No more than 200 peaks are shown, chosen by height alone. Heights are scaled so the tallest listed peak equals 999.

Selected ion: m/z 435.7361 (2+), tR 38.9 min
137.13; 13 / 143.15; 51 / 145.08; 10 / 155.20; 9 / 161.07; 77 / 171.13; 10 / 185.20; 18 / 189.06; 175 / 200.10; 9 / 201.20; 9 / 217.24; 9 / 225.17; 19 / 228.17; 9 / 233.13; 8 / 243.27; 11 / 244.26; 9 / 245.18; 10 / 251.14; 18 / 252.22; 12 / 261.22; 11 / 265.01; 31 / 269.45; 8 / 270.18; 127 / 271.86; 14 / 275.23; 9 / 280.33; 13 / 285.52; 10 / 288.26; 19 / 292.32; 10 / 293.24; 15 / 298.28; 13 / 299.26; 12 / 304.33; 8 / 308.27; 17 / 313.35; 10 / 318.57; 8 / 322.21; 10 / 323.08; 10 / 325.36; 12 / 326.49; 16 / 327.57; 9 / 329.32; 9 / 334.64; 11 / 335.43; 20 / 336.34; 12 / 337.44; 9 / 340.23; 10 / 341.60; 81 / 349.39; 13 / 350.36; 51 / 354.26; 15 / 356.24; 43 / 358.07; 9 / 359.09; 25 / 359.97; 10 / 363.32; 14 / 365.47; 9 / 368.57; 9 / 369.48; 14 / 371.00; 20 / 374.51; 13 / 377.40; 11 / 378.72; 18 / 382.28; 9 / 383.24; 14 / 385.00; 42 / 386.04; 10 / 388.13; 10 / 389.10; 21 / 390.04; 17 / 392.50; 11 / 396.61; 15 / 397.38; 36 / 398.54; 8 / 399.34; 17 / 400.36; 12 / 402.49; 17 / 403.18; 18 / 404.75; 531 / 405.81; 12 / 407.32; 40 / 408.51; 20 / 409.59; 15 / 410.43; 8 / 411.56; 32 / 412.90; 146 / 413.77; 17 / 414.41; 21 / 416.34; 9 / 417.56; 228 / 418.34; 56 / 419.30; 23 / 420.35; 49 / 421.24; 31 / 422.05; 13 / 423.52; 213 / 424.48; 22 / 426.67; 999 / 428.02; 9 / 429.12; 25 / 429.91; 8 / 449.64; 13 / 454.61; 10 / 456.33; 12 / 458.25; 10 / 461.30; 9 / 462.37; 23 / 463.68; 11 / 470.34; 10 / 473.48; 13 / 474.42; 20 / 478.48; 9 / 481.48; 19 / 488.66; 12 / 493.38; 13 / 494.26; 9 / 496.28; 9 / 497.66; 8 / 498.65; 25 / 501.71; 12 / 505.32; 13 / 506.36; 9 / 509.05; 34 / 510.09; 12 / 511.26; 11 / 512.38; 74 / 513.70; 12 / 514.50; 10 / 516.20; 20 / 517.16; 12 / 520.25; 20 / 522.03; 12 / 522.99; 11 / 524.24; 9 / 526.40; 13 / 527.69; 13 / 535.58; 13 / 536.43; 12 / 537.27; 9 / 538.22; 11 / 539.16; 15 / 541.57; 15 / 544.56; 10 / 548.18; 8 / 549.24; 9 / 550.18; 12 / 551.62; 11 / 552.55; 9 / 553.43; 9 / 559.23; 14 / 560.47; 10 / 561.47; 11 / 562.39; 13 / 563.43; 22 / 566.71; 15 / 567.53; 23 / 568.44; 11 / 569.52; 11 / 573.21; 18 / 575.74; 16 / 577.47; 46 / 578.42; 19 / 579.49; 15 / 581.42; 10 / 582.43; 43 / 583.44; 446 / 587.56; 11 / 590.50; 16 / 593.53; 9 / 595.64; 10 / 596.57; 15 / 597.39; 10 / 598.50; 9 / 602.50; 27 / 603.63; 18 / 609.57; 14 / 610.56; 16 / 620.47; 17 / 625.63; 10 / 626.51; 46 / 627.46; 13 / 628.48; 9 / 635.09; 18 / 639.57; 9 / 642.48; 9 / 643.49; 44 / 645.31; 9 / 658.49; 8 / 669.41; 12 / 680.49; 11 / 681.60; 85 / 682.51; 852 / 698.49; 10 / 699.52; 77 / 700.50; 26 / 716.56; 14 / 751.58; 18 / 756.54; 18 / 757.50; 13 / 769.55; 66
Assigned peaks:
y3 397.38
y4 512.38
y5 583.44
y6 682.51
y6^2 341.60
y7 769.55
b2 189.06
b3-H2O 270.18
prec-H2O^2 426.67
y3 iso1 398.54
Suggested sequence: TSVADIEK[Label:13C(6)15N(2)] [confident]
Mods: a heavy SILAC label on K8
Precursor mass error: -1.0 ppm
From protein: Ribosome-recycling factor (frr, A6QGF9)
Position in protein: 72-79
Precursor neutral mass: 869.458 Da

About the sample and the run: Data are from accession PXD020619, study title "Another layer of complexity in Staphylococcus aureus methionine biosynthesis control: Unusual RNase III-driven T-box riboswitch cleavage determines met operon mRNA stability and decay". Sample source (organism): Staphylococcus aureus subsp. aureus str. Newman. The protease here was trypsin. Fragmentation was carried out by CID. Fragment masses are of low resolution, good to about 0.5 m/z.